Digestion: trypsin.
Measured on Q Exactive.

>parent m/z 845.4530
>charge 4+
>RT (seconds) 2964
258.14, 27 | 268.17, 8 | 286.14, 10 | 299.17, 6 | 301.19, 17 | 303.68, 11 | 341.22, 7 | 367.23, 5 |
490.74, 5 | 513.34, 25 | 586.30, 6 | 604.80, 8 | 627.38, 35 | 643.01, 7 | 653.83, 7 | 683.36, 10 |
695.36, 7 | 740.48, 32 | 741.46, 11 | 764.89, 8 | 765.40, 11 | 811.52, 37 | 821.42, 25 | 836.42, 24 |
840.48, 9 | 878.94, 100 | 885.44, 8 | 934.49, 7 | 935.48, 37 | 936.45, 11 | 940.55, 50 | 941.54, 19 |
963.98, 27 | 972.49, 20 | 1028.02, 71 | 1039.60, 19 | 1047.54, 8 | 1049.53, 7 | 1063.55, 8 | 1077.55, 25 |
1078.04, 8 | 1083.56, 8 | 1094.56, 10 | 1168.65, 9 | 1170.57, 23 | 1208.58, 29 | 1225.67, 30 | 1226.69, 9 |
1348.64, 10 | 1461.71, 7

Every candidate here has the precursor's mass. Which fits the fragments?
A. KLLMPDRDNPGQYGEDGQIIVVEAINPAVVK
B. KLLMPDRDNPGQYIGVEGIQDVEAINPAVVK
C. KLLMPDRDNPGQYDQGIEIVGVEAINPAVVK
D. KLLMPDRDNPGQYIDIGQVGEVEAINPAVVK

The answer is D. b and y ions with a match: 10 for A, 13 for B, 10 for C and 20 for D.

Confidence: 0.99
Explained peaks:
268.17: internal-PAV
286.14: internal-DIG
299.17: internal-IGQ
513.34: y5+
586.30: b15+++
627.38: y6+
643.01: b17+++
683.36: b12++
740.48: y7+
764.89: b13++
811.52: y8+
821.42: b14++
878.94: b15++
935.48: b16++
940.55: y9+
963.98: b17++
1028.02: b18++
1039.60: y10+
1077.55: b19++
1083.56: b9+
1168.65: y11+
1170.57: b21++
1225.67: y12+
1348.64: b12-NH3+